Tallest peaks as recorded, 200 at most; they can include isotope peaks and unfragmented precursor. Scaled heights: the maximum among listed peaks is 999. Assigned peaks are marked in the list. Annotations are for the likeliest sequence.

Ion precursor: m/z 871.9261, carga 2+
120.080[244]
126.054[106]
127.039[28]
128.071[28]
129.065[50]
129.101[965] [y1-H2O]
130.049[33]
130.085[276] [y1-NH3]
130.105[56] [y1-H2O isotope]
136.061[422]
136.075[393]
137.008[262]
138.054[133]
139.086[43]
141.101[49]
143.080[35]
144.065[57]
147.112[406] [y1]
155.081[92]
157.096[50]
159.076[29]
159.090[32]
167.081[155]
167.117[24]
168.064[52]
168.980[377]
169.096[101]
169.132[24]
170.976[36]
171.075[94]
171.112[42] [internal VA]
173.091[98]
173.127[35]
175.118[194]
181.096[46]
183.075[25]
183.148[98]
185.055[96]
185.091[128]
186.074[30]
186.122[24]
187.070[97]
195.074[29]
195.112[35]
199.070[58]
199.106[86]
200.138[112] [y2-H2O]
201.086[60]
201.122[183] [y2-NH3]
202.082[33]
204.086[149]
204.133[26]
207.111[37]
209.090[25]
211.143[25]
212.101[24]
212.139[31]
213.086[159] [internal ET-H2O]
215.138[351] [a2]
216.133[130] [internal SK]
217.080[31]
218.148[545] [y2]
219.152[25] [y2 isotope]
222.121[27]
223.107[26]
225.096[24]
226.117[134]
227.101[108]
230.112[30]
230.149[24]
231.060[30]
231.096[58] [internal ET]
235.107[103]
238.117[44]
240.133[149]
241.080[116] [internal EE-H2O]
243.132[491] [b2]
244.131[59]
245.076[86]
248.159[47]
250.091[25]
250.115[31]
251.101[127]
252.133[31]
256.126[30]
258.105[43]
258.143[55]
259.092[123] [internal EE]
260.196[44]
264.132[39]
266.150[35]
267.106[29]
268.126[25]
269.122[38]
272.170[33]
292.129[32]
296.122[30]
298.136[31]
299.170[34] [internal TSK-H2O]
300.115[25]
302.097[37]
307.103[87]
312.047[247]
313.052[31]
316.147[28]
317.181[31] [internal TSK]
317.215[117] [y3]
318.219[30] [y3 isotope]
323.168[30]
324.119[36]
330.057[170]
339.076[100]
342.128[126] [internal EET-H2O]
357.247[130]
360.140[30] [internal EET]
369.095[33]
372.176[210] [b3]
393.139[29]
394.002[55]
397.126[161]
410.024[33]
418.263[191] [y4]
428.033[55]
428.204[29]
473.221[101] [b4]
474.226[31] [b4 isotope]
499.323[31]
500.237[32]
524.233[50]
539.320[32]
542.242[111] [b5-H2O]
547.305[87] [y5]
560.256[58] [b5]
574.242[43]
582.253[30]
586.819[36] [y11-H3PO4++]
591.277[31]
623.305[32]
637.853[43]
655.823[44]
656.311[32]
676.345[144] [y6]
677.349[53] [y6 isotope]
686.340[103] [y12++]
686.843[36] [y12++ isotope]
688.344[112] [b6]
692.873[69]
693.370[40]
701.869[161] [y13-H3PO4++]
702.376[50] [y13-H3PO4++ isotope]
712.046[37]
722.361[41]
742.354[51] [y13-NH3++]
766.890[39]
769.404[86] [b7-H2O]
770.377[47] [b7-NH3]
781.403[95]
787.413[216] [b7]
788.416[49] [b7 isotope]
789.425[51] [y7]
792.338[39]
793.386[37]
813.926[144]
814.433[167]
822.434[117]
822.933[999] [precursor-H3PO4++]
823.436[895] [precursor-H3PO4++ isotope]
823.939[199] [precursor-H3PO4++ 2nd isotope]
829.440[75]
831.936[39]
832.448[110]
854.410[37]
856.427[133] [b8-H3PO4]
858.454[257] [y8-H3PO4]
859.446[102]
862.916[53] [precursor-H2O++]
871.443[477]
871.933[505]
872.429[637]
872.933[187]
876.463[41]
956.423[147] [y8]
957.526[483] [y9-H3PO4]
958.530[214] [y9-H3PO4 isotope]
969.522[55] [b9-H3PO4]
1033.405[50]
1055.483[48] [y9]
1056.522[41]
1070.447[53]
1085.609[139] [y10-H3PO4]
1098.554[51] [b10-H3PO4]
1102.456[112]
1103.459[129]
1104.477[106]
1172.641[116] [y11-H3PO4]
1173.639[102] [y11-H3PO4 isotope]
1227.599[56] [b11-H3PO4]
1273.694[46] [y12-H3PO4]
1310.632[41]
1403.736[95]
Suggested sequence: LEETSKVS(ph)IEETVAK
Chance of being right: 0.99
Molecular formula: C71H124N17O31P | Mass error: -0.6 ppm | Cleavages seen: 13 of 14 | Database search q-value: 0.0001 | Protein's organism: Rattus norvegicus

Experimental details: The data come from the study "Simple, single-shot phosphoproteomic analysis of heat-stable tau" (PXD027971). The study covers Macaca mulatta and Rattus norvegicus. Digestion was done with trypsin. The instrument used was Q Exactive.